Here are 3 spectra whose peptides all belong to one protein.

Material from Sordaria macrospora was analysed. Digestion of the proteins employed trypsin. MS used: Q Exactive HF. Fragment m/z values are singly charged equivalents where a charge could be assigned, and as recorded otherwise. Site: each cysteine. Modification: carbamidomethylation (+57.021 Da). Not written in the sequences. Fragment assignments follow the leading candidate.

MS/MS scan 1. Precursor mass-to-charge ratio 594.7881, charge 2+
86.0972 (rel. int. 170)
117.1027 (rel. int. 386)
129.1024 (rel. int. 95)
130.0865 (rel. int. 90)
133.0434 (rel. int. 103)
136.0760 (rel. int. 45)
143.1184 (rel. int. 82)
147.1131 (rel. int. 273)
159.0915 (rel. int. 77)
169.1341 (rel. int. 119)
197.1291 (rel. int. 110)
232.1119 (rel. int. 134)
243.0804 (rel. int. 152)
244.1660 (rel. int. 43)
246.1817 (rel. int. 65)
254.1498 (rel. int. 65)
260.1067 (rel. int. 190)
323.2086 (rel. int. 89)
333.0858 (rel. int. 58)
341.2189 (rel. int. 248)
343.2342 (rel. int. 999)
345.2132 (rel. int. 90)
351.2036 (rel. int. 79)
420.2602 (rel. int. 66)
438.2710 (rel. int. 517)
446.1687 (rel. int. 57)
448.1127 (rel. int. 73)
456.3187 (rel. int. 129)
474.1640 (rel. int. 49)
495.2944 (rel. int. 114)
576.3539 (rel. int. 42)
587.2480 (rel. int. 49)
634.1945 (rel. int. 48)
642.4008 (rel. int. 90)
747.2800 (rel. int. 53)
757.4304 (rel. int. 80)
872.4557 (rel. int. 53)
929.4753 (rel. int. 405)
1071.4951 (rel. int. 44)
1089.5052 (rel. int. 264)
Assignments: 147.1131 y1 +K, 246.1817 y2 +V, 343.2342 y3 +P, 456.3187 y4 +L, 642.4008 y5 +W, 757.4304 y6 +D, 872.4557 y7 +D, 929.4753 y8 +G, 1089.5052 y9 +C, 260.1067 b2 +VC, 129.1024 y1-H2O, 130.0865 y1-NH3, 1071.4951 y9-H2O, 232.1119 a2, 169.1341 internal-PV-CO, 197.1291 internal-PV, 333.0858 internal-CGD, 448.1127 internal-CGDD, 474.1640 internal-GDDW, 86.0972 immonium L/I, 133.0434 immonium C(cam), 159.0915 immonium W
Shortlist:
1) VCGDDWLPVK, secure, 99%

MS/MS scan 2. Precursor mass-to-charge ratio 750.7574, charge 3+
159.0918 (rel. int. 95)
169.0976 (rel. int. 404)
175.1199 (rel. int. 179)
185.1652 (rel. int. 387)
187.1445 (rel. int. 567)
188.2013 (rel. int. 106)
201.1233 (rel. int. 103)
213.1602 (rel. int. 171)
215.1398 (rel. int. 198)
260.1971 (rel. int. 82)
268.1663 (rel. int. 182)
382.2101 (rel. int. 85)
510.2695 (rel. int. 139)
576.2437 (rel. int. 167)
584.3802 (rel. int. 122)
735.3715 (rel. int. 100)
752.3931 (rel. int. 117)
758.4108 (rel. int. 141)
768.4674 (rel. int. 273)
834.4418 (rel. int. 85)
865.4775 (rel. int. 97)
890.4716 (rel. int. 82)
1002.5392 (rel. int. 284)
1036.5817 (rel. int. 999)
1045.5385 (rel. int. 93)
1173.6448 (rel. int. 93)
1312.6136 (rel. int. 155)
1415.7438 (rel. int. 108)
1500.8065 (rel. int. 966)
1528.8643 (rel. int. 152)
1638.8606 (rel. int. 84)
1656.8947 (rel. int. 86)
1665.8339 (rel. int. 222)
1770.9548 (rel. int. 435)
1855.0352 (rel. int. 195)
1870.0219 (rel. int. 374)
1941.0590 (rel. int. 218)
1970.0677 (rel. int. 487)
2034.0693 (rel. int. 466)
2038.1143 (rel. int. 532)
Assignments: 260.1971 y2 +LK, 187.1445 y3 2+ +L, 584.3802 y5 +PN, 768.4674 y7 +PS, 1036.5817 y10 +PGN, 1173.6448 y11 +H, 1528.8643 y14 +IEL, 1770.9548 y16 +NQ, 1870.0219 y17 +V, 1941.0590 y18 +A, 2038.1143 y19 +P, 213.1602 b2 +IV, 865.4775 y8-NH3, 185.1652 a2, 169.0976 internal-PA, 268.1663 internal-VPA, 382.2101 internal-PAVN, 510.2695 internal-PAVNQ
Shortlist:
1) IVPAVNQIELHPGNPSPNLLK, secure, 99%

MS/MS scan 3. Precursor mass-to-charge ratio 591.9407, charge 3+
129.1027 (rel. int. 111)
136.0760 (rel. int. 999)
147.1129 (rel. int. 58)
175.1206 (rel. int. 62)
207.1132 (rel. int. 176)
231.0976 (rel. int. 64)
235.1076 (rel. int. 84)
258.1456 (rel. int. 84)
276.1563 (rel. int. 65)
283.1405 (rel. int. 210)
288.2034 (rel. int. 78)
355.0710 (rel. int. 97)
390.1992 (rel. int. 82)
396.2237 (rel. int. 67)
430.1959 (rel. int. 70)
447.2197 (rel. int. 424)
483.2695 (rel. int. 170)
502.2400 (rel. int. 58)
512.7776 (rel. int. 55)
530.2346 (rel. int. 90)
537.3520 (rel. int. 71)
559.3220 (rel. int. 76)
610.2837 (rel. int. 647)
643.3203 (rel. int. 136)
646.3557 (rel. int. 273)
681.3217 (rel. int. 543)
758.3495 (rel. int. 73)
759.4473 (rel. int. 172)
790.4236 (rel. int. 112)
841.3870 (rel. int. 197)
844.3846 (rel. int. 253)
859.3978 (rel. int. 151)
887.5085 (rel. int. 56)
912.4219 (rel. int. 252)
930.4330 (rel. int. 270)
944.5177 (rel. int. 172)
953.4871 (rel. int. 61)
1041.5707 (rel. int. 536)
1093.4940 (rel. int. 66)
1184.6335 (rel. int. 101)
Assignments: 147.1129 y1 +K, 276.1563 y2 +E, 390.1992 y3 +N, 447.2197 y4 +G, 610.2837 y5 +Y, 681.3217 y6 +A, 844.3846 y7 +Y, 530.2346 b5, 643.3203 b6 +I, 758.3495 b7 +D, 859.3978 b8 +T, 930.4330 b9 +A, 1093.4940 b10 +Y, 129.1027 y1-H2O, 258.1456 y2-H2O, 841.3870 b8-H2O, 912.4219 b9-H2O, 502.2400 a5, 207.1132 internal-AY-CO, 235.1076 internal-AY, 136.0760 immonium Y
Shortlist:
1) AGYTHIDTAYAYGNEK, secure, 99%

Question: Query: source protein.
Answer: NADP-dependent oxidoreductase domain-containing protein (SMACR_01090, A0A8S8ZGU4).

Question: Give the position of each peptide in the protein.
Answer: AGYTHIDTAYAYGNEK (68-83), IVPAVNQIELHPGNPSPNLLK (194-214), VCGDDWLPVK (308-317).

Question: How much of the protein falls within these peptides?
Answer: The covered part amounts to 47 of 326 residues (14%).